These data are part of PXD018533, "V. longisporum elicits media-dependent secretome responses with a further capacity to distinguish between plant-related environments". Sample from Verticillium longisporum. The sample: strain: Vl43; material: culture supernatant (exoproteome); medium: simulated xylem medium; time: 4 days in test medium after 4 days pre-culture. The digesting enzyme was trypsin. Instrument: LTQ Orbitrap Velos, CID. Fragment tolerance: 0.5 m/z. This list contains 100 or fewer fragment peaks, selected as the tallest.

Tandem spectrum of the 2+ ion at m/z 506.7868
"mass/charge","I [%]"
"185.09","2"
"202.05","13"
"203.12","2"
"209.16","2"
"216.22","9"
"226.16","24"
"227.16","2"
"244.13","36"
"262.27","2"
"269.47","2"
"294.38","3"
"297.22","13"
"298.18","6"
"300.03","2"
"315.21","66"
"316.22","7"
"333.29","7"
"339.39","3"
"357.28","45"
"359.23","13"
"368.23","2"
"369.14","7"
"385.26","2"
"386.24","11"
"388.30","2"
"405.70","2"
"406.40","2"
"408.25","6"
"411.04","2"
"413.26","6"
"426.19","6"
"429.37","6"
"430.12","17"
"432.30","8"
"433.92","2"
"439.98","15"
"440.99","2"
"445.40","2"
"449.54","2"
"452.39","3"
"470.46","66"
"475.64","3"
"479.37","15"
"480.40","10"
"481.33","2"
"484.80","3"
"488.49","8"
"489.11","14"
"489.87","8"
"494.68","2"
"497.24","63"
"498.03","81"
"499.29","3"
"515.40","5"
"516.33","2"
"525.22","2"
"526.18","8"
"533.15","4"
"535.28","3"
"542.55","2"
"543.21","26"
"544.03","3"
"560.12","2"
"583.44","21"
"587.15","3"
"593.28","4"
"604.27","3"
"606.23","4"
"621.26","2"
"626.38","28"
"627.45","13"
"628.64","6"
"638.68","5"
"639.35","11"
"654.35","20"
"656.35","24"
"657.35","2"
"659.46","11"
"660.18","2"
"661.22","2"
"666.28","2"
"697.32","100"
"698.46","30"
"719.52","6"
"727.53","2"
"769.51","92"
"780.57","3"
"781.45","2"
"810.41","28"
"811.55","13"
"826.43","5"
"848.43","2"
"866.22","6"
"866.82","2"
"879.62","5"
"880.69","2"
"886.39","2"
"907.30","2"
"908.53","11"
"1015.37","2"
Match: NEDAILPLK - secure
Elemental formula: C45H77N11O15
Precursor error: -1.0 ppm
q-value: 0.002
Interpreted peaks:
m/z 357.28: y3+
m/z 470.46: y4+
m/z 583.44: y5+
m/z 654.35: y6+
m/z 769.51: y7+
m/z 244.13: b2+
m/z 359.23: b3+
m/z 430.12: b4+
m/z 543.21: b5+
m/z 656.35: b6+
m/z 452.39: y4-H2O+
m/z 226.16: b2-H2O+
m/z 526.18: b5-NH3+
m/z 639.35: b6-NH3+
m/z 216.22: a2+
m/z 498.03: precursor-H2O++
m/z 544.03: b5+ iso1
m/z 657.35: b6+ iso1